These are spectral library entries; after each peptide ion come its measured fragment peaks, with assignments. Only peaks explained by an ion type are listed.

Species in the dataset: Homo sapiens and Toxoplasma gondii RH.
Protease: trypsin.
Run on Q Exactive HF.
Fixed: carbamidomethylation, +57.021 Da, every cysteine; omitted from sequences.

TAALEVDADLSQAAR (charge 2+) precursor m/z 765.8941
1045.529 -> 999 = y10
1174.573 -> 859 = y11
946.462 -> 785 = y9
831.437 -> 397 = y8
1287.654 -> 285 = y12
645.373 -> 203 = y6
760.397 -> 159 = y7
1156.563 -> 158 = y11-H2O
1358.684 -> 138 = y13
585.326 -> 87 = b6
244.130 -> 82 = b3
532.287 -> 69 = y5
How sure: 99%